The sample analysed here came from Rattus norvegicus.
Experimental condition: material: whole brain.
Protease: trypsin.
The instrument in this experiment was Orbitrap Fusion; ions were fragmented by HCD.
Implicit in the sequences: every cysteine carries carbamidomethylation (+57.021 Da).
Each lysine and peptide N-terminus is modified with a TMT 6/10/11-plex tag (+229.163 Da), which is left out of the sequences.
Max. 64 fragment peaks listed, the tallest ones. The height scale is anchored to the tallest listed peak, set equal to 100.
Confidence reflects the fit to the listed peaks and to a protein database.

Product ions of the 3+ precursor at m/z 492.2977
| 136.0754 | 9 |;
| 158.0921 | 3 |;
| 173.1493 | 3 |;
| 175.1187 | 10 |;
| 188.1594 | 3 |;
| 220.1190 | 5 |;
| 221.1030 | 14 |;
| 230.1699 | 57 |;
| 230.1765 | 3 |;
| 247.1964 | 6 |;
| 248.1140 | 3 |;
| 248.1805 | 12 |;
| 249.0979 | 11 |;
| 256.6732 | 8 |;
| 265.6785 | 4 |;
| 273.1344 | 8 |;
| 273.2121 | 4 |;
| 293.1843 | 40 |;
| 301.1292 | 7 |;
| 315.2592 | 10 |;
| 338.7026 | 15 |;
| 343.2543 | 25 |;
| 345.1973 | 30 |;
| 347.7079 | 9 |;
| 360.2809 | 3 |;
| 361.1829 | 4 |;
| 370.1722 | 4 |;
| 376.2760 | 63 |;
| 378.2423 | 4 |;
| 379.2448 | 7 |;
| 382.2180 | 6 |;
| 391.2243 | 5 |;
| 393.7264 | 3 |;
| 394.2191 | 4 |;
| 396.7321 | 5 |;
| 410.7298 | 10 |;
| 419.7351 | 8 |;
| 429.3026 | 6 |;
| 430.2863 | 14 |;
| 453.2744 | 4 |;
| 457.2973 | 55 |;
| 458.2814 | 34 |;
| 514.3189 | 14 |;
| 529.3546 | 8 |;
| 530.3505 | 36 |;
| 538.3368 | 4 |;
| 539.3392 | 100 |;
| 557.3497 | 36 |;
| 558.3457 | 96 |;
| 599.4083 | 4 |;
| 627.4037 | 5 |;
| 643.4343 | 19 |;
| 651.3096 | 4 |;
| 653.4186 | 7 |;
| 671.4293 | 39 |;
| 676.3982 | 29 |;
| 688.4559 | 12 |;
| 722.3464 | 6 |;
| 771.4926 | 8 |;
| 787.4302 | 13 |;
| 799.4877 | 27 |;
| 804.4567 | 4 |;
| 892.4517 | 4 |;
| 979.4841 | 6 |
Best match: LNTLQHYK - 99%
Calculated mass: 1473.8709 Da
Precursor mass error: +0.2 ppm
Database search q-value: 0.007
Observed mass: 1473.871 Da
Order taken from the database: none
Peak identities:
136.08	Imm-Y
230.17	whole tag
273.13	internal HY-CO
301.13	internal HY
315.26	a1
338.70	y3^2+
343.25	b1
376.28	y1
394.22	y4-NH3^2+
429.30	a2
457.30	b2
530.35	a3
539.34	y2
558.35	b3
643.43	a4
653.42	b4-H2O
671.43	b4
676.40	y3
771.49	a5
787.43	y4-NH3
799.49	b5
804.46	y4